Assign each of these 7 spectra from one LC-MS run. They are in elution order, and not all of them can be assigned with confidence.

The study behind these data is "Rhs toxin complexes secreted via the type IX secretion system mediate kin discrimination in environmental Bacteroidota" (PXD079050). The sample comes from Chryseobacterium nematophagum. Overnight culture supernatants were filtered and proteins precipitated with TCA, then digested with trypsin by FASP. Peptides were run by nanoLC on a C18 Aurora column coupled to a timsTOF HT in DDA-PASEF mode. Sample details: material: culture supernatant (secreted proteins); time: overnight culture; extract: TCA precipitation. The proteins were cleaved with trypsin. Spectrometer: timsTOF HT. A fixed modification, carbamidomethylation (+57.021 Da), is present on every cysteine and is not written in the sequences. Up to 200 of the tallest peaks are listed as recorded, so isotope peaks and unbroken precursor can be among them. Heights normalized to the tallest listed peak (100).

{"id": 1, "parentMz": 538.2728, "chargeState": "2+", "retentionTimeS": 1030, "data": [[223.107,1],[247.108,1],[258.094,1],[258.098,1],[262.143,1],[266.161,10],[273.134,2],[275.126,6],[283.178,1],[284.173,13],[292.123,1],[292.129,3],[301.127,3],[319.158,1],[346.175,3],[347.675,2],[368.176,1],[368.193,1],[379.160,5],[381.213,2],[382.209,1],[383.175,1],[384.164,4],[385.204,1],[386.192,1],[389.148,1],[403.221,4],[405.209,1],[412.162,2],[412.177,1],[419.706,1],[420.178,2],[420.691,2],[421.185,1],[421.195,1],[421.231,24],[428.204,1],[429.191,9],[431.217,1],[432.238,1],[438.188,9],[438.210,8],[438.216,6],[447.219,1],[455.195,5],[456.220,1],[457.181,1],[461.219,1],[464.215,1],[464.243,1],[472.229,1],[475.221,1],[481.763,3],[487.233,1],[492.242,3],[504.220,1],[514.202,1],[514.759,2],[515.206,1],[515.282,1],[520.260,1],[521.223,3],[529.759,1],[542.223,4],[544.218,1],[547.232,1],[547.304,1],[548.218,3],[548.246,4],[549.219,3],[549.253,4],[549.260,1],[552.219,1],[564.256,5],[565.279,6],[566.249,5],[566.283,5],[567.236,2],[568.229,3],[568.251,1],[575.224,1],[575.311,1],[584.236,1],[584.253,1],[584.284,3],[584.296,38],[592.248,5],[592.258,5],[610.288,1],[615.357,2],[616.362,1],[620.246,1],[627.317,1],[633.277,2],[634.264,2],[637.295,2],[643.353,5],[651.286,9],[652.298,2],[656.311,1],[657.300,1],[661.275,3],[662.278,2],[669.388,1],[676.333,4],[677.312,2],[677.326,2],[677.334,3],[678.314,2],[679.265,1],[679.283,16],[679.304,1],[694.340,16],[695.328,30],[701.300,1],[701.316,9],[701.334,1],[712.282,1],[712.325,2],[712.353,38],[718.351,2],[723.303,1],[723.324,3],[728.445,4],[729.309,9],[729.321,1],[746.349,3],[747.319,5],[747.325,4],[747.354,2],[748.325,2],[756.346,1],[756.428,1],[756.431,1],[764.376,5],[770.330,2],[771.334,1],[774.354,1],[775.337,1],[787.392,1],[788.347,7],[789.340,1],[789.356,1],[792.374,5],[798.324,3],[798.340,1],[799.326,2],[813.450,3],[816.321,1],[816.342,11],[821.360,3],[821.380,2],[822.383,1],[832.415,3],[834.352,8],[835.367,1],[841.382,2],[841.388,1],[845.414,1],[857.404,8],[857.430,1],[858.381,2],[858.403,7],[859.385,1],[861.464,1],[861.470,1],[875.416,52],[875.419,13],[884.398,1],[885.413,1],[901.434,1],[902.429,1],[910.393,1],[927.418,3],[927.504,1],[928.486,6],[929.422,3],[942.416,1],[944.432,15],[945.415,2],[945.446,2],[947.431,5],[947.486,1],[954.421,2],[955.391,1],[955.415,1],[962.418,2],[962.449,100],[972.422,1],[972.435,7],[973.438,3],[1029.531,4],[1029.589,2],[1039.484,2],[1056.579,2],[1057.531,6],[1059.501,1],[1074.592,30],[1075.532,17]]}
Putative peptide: LSYQYHHK
Confidence: confident, 99%
Chemical formula: C50H70N14O13
Measured neutral mass: 1074.531 Da
Annotated peaks: 962.449 -> y7; 875.416 -> y6; 712.353 -> y5; 584.296 -> y4; 695.328 -> y5-NH3; 421.231 -> y3; 1075.532 -> precursor; 944.432 -> y7-H2O; 284.173 -> y2; 266.161 -> y2-H2O; 438.188 -> internal YHH; 429.191 -> internal QYH; 438.210 -> y6^2; 275.126 -> internal HH; 792.374 -> b6; 592.248 -> internal YQYH; 764.376 -> a6; 379.160 -> internal SYQ; 455.195 -> internal YQY; 566.249 -> internal QYHH; 566.283 -> y4-H2O; 542.223 -> internal SYQY; 403.221 -> y3-H2O; 929.422 -> b7; 492.242 -> b4; 346.175 -> b3-H2O; 292.129 -> internal YQ; 945.415 -> y7-NH3; 637.295 -> b5-H2O; 858.381 -> y6-NH3; 775.337 -> b6-NH3; 529.759 -> precursor-NH3^2; 774.354 -> b6-H2O; 859.385 -> y6-NH3 M+1; 901.434 -> a7; 475.221 -> b4-NH3; 456.220 -> b7-H2O^2

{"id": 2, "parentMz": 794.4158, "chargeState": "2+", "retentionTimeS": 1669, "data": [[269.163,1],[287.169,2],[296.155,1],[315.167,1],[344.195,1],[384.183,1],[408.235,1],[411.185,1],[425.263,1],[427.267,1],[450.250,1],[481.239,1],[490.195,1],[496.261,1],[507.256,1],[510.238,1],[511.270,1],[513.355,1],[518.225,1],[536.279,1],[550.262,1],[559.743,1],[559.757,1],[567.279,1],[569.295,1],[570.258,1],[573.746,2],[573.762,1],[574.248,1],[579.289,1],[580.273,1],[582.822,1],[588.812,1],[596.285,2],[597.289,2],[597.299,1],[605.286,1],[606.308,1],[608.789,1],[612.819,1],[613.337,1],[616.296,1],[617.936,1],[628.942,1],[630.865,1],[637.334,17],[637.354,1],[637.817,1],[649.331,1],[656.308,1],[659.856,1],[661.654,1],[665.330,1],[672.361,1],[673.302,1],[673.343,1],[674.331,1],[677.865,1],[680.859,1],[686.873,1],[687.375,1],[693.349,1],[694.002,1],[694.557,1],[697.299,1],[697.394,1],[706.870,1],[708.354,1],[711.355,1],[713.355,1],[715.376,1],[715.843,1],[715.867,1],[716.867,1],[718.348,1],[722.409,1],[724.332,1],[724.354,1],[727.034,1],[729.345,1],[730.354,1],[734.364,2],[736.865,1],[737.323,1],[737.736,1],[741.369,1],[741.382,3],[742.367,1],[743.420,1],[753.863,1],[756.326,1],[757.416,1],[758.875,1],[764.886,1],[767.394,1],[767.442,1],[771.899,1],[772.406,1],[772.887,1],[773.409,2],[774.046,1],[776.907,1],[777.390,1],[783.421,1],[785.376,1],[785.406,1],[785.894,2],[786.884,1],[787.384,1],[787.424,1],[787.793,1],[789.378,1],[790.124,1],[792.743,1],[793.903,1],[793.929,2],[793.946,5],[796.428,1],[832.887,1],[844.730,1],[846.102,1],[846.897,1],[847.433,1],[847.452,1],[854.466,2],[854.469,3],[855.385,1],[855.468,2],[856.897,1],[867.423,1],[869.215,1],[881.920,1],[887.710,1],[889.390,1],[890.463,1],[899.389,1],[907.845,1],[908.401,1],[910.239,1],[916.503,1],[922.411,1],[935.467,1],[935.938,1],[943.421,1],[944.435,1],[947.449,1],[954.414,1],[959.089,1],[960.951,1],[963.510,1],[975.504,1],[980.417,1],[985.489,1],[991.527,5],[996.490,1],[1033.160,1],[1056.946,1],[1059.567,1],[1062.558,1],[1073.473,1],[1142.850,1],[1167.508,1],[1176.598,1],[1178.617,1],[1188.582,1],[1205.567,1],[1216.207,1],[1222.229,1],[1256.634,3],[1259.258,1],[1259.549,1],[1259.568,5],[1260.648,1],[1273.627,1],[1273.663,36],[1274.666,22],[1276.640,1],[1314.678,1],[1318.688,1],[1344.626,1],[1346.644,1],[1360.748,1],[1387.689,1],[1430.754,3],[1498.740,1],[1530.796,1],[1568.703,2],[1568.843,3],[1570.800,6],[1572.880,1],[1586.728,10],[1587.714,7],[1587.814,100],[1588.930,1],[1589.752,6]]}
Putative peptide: GTGVPNAHLQGMHLR
Confidence: probable, 90%
Chemical formula: C67H110N24O19S
Protein: VOC family protein (D1632_09820, A0A3M7LBX4)
Measured neutral mass: 1586.817 Da
Annotated peaks: 1587.814 -> precursor; 1273.663 -> y11; 1274.666 -> y11 M+1; 637.334 -> y11^2; 991.527 -> y8; 741.382 -> y6; 1256.634 -> y11-NH3; 785.894 -> precursor-NH3^2; 854.466 -> y7; 734.364 -> b8; 785.406 -> precursor-H2O^2; 1530.796 -> y14; 579.289 -> b7-H2O; 847.452 -> b9; 1062.558 -> y9; 715.376 -> y13^2; 975.504 -> b10; 315.167 -> b4; 687.375 -> y12^2 M+1; 1176.598 -> y10; 580.273 -> b7-NH3; 588.812 -> y10^2; 686.873 -> y12^2; 408.235 -> y3-NH3; 496.261 -> y8^2; 597.299 -> b7; 706.870 -> y13-NH3^2; 724.354 -> y6-NH3; 425.263 -> y3; 450.250 -> internal AHLQ

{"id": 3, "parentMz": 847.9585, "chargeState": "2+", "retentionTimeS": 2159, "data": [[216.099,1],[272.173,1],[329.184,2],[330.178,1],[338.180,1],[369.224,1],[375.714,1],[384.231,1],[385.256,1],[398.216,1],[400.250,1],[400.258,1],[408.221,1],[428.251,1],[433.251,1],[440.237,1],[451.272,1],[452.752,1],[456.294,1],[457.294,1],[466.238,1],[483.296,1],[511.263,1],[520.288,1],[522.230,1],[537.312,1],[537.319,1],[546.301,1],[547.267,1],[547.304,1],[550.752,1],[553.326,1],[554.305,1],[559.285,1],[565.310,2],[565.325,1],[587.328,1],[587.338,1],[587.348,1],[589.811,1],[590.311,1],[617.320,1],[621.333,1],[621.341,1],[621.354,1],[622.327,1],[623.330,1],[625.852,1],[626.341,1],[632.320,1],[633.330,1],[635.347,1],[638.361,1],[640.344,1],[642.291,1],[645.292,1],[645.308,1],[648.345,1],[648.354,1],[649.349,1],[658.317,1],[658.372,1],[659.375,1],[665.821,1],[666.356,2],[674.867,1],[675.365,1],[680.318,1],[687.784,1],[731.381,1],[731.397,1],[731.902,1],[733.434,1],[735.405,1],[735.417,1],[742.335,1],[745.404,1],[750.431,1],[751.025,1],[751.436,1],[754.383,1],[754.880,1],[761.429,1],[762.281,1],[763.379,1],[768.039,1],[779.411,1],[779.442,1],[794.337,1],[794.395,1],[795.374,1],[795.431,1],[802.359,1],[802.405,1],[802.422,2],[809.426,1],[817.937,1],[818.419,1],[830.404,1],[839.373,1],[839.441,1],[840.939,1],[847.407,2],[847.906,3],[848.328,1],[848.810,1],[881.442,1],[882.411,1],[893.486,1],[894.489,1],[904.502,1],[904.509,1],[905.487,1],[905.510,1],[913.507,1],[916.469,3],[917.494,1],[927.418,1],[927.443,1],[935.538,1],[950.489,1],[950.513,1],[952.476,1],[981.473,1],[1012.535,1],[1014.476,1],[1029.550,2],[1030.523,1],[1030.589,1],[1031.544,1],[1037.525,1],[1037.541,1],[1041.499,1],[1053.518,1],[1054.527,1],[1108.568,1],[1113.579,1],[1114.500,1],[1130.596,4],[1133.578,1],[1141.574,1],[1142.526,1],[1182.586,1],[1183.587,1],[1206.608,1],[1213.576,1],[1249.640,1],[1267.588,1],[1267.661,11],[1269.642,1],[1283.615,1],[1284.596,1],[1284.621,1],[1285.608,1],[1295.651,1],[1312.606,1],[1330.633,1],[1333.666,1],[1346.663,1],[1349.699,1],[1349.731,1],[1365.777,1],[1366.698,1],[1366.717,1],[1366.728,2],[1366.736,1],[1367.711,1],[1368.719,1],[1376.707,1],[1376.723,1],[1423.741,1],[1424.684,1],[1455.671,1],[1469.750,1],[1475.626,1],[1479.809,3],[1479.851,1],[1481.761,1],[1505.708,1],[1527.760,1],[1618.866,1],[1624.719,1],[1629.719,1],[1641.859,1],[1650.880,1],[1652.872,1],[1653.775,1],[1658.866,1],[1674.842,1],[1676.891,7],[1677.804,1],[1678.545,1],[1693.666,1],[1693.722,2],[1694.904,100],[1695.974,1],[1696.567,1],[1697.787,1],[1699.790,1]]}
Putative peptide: SQLVHTLNGSAMALPR
Confidence: probable, 90%
Chemical formula: C72H123N23O22S
Measured neutral mass: 1693.902 Da
Annotated peaks: 1694.904 -> precursor; 1267.661 -> y12; 1130.596 -> y11; 916.469 -> y9; 1479.809 -> y14; 565.310 -> b5; 1366.728 -> y13; 329.184 -> b3; 666.356 -> b6; 1029.550 -> y10; 802.422 -> y8; 779.442 -> b7; 893.486 -> b8; 1249.640 -> y12-H2O; 839.441 -> precursor-NH3^2; 428.251 -> b4; 894.489 -> b8 M+1; 761.429 -> b7-H2O; 272.173 -> y2; 745.404 -> y7; 385.256 -> y3; 658.372 -> y6; 1423.741 -> b14; 537.312 -> a5; 648.345 -> b6-H2O; 659.375 -> y6 M+1; 400.258 -> a4; 1349.699 -> y13-NH3; 674.867 -> y13-H2O^2; 638.361 -> a6; 649.349 -> b6-H2O M+1; 675.365 -> y13-H2O^2 M+1; 466.238 -> internal HTLN; 795.431 -> y15-H2O^2; 731.902 -> y14-NH3^2; 216.099 -> b2; 587.338 -> y5; 1113.579 -> y11-NH3; 1037.541 -> b10; 547.304 -> b5-H2O; 456.294 -> y4; 1108.568 -> b11; 731.397 -> y14-H2O^2; 950.513 -> b9; 1012.535 -> y10-NH3

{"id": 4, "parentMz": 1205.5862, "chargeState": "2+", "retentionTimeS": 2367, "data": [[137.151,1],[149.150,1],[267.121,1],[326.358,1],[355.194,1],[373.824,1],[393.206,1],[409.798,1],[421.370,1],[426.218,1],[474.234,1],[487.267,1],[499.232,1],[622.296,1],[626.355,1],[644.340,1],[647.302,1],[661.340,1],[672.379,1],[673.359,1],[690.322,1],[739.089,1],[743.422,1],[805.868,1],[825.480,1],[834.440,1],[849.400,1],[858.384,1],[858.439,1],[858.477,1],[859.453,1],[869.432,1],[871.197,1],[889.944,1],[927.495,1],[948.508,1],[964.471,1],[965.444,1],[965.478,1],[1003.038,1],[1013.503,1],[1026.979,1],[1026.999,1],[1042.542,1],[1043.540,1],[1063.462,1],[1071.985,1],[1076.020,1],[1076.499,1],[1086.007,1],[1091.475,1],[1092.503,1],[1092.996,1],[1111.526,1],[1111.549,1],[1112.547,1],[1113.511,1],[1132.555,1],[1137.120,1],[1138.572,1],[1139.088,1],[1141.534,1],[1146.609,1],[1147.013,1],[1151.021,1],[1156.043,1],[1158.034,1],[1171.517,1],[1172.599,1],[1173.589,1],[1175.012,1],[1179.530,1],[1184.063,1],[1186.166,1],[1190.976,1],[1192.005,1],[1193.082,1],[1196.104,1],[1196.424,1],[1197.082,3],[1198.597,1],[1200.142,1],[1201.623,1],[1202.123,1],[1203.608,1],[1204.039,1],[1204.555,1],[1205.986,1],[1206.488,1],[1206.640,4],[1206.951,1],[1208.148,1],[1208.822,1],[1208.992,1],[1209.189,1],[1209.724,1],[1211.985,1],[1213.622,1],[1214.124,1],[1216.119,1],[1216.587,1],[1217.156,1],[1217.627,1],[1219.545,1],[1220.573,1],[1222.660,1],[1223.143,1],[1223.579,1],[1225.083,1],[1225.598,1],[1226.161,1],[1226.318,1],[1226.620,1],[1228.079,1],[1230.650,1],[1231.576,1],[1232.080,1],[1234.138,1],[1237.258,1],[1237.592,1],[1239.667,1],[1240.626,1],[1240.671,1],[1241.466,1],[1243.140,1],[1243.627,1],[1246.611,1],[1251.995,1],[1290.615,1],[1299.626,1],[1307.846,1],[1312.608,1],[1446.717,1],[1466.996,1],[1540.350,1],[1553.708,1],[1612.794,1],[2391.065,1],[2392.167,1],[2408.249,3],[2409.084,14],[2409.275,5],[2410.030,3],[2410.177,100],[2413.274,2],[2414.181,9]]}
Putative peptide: VKSELDEYFQQNADVHFVNK
Confidence: possible, 60%
Not ruled out: something else - possible, 40%
Measured neutral mass: 2409.158 Da
Annotated peaks: 2410.177 -> precursor; 1197.082 -> precursor-NH3^2; 743.422 -> y6; 964.471 -> b8; 965.478 -> b8 M+1; 1043.540 -> y9; 644.340 -> y5; 1156.043 -> y19^2; 858.439 -> y7; 1132.555 -> b19^2; 1446.717 -> y12; 1299.626 -> y11; 1111.526 -> b9

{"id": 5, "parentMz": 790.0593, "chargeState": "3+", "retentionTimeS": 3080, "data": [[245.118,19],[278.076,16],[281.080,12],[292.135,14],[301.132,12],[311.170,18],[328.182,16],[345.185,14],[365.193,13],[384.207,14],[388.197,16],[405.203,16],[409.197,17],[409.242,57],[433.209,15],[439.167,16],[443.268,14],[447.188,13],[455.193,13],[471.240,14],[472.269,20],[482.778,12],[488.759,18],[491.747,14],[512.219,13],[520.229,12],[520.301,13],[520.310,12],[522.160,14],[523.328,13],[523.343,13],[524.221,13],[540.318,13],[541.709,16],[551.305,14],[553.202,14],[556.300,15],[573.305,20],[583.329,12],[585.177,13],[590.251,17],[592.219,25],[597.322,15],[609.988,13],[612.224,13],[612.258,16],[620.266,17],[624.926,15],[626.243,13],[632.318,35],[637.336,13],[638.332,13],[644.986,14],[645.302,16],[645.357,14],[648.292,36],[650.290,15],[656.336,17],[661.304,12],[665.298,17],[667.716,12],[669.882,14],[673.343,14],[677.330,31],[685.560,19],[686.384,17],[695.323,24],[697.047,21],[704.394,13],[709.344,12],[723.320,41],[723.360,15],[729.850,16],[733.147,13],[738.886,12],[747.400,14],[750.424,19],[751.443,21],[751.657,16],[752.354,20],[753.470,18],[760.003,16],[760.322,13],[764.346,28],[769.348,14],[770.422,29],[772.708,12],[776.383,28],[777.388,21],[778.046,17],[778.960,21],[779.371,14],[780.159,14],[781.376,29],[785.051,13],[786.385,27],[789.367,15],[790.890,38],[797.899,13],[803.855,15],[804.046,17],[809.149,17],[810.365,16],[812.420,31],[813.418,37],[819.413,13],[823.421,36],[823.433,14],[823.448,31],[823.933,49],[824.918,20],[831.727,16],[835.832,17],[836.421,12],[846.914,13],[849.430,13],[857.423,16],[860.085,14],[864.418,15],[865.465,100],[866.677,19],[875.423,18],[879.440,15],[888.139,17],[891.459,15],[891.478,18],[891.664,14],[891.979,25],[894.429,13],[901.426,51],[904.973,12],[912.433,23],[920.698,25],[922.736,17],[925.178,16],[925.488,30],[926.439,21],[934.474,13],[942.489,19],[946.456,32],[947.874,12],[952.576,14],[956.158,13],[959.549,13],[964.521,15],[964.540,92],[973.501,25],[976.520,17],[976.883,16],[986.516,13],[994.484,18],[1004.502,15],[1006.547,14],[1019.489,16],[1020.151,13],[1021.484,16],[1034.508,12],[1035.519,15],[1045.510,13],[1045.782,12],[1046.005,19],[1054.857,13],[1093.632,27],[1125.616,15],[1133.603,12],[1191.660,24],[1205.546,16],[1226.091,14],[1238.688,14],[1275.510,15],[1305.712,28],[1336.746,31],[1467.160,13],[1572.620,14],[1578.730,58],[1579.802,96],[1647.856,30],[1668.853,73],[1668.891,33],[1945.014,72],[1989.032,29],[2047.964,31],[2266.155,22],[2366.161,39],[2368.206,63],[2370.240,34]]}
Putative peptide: AQYSCLPNENGGIVDDLIVYK
Confidence: probable, 90%
Chemical formula: C104H162N26O35S
Protein: Aminomethyltransferase (gcvT, A0A3M7LE30)
Measured neutral mass: 2367.156 Da
Annotated peaks: 865.465 -> y7; 964.540 -> y8; 409.242 -> y3; 723.320 -> b6; 823.421 -> y15^2; 1305.712 -> y12; 592.219 -> b5-H2O; 1191.660 -> y11; 750.424 -> y6; 994.484 -> y18-H2O^2; 482.778 -> y8^2

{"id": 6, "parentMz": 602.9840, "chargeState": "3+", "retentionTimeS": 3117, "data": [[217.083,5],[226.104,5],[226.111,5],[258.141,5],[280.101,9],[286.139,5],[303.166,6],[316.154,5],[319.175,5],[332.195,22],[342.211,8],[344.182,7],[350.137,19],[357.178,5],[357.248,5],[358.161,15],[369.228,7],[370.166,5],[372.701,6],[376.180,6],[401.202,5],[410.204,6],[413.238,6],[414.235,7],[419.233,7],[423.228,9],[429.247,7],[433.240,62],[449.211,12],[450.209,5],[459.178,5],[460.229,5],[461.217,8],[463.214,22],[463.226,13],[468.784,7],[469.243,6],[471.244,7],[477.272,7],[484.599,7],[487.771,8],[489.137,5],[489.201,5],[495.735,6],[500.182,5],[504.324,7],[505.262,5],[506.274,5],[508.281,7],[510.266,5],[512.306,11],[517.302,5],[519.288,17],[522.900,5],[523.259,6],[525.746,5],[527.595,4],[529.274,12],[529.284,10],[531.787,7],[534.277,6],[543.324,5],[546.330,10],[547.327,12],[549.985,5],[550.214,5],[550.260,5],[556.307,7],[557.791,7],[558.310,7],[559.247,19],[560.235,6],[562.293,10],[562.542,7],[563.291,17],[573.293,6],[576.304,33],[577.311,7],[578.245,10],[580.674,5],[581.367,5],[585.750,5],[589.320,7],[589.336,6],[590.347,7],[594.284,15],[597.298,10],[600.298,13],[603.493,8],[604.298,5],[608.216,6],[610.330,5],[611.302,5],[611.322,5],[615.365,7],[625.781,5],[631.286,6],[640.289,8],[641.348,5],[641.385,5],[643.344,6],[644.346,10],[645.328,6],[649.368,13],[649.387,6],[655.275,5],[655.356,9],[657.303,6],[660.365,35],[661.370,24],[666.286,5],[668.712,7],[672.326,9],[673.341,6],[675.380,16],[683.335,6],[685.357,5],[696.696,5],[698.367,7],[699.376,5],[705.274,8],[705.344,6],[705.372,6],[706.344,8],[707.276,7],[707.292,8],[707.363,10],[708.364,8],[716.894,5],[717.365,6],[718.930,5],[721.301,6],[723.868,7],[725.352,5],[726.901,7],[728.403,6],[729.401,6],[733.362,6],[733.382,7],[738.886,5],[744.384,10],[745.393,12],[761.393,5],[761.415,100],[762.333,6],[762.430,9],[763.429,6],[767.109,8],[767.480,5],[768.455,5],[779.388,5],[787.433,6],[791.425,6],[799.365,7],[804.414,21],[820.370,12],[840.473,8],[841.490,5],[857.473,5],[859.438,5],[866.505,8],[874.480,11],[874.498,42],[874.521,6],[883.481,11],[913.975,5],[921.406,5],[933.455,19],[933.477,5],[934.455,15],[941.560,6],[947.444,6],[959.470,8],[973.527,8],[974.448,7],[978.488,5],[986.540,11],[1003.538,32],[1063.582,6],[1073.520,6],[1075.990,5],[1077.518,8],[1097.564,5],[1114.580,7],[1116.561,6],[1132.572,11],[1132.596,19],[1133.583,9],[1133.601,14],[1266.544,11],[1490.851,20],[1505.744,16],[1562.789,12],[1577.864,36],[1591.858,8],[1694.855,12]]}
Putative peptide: IIDYAVEELTNITGQK
Confidence: probable, 90%
Chemical formula: C80H131N19O28
Protein: Large ribosomal subunit protein uL5 (rplE, A0A3M7TB94)
Measured neutral mass: 1805.930 Da
Annotated peaks: 761.415 -> y7; 433.240 -> y4; 874.498 -> y8; 660.365 -> y6; 576.304 -> b5; 1003.538 -> y9; 661.370 -> y6 M+1; 332.195 -> y3; 804.414 -> b7; 1132.596 -> y10; 933.455 -> b8; 350.137 -> internal DYA; 675.380 -> b6; 358.161 -> internal VEE; 934.455 -> b8 M+1; 1133.601 -> y10 M+1; 1562.789 -> y14-H2O; 546.330 -> y5; 744.384 -> y7-NH3; 471.244 -> internal VEEL; 1114.580 -> y10-H2O; 344.182 -> internal ELT; 477.272 -> a4; 557.791 -> y10-H2O^2; 429.247 -> y8-NH3^2; 577.311 -> b5 M+1; 733.382 -> y13^2; 643.344 -> y6-NH3; 372.701 -> y7-NH3^2; 857.473 -> y8-NH3; 505.262 -> b4; 258.141 -> y2-NH3; 527.595 -> y14^3

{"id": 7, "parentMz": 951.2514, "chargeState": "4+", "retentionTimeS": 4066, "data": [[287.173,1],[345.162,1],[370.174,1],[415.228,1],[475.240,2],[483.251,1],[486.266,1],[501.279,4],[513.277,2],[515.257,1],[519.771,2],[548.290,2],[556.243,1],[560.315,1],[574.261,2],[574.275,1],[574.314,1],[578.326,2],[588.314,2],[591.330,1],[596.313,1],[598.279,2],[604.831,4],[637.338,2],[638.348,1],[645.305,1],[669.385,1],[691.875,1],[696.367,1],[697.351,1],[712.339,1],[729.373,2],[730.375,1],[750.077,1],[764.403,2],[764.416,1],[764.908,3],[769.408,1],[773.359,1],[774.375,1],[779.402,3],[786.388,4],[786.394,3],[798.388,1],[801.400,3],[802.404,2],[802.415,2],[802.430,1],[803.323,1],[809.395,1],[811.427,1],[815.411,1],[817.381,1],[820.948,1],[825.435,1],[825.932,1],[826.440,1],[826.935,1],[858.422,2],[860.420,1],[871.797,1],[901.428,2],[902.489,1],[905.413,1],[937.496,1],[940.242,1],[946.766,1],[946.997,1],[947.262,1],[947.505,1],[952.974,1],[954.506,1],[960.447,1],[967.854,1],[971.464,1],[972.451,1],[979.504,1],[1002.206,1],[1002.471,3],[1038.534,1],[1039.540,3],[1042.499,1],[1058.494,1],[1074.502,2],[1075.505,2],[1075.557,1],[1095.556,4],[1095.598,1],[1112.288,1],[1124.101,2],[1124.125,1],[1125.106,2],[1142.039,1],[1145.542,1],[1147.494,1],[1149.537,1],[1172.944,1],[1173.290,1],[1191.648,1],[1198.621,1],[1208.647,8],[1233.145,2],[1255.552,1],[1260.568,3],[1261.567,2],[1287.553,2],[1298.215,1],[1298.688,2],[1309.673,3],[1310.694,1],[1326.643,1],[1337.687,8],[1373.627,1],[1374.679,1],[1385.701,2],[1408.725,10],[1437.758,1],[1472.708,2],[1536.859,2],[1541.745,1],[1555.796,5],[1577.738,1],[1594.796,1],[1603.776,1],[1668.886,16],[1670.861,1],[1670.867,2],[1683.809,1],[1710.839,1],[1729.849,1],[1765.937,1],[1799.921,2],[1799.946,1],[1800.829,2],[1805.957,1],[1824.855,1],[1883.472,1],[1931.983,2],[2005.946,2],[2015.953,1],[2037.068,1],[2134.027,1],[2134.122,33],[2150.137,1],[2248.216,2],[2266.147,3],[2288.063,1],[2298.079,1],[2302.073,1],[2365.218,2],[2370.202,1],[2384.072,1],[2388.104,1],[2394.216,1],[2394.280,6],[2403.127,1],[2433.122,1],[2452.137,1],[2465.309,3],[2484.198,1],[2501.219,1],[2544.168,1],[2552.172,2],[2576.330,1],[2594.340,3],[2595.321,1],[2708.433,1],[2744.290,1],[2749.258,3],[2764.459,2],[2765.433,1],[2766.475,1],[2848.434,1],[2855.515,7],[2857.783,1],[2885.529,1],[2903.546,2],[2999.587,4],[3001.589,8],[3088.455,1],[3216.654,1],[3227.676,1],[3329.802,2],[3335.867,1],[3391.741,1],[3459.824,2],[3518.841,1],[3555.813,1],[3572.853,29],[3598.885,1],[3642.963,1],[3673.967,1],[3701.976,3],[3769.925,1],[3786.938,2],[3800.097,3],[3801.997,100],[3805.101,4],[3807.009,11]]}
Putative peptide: TKGGMIVDVHGIEAFLPGSQIDVKPIKDYDQFVGK
Confidence: confident, 99%
Chemical formula: C173H273N43O51S
Protein: Small ribosomal subunit protein bS1 (D1631_12990, A0A3M7L991)
Measured neutral mass: 3800.976 Da
Annotated peaks: 3801.997 -> precursor; 2134.122 -> y19; 3572.853 -> y33; 1668.886 -> b16; 1408.725 -> b14; 1337.687 -> b13; 1208.647 -> b12; 2394.280 -> y21; 1555.796 -> b15; 604.831 -> b12^2; 1095.556 -> b11; 2465.309 -> y22; 2266.147 -> b22; 1309.673 -> y11; 2594.340 -> y23; 802.415 -> b8; 2764.459 -> y25; 548.290 -> b11^2; 578.326 -> y5; 2365.218 -> b23; 1536.859 -> y13; 1124.101 -> y20^2; 519.771 -> b10^2; 637.338 -> b19^3; 588.314 -> b6; 475.240 -> b5; 1233.145 -> y22^2; 826.440 -> y14^2; 2037.068 -> y18; 1038.534 -> b10; 1799.946 -> b33^2; 1437.758 -> y12; 1765.937 -> b17; 1075.557 -> b30^3; 825.932 -> b16-H2O^2; 971.464 -> y8; 1805.957 -> b18-NH3; 947.505 -> y16^2 M+1; 3598.885 -> b33; 946.997 -> y16^2; 769.408 -> b15-H2O^2; 946.766 -> precursor-H2O^4; 3555.813 -> y33-NH3; 696.367 -> b14-NH3^2; 2576.330 -> y23-H2O; 287.173 -> b3; 370.174 -> internal PGSQ; 596.313 -> b12-NH3^2; 967.854 -> y26^3; 826.935 -> y14^2 M+1; 669.385 -> b7-H2O